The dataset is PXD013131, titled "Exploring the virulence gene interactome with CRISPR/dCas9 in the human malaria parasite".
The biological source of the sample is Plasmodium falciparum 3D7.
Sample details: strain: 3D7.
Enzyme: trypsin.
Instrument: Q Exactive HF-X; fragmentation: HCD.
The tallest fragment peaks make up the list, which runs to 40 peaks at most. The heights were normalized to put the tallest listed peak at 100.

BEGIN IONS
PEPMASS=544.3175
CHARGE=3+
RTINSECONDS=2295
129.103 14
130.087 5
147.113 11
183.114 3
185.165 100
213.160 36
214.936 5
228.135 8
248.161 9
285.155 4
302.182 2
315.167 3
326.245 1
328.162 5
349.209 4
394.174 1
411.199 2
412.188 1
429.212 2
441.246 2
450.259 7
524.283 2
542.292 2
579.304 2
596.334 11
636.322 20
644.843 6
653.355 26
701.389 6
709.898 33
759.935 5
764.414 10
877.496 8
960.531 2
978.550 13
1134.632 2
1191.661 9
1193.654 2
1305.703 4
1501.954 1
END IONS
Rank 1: LVINGK(fo)TLKGETTTK, probability 90%
Modified residues: formylation on K6; Elemental formula: C71H127N19O24; Precursor mass error: +0.3 ppm; Explained intensity: 93%; Cleavages seen: 13 of 14; Protein match: Immunoglobulin G-binding protein G (spg, P06654); Taxon: Streptococcus sp.
Fragment annotation: {"y1": 147.113, "y2": 248.161, "y3": 349.209, "y4": 450.259, "y5": 579.304, "y6": 636.322, "y7": 764.414, "y8": 877.496, "y9": 978.550, "y10": 1134.632, "y11": 1191.661, "y11^2": 596.334, "y12": 1305.703, "y12^2": 653.355, "y13^2": 709.898, "b2": 213.160, "b3": 326.245, "y1-H2O": 129.103, "y1-NH3": 130.087, "y9-H2O": 960.531, "y12-NH3^2": 644.843, "y13-NH3^2": 701.389, "a2": 185.165, "int. IN": 228.135, "int. ING": 285.155, "int. GK(fo)T": 315.167, "int. NGK(fo)": 328.162, "int. NGK(fo)T": 429.212, "int. INGK(fo)": 441.246}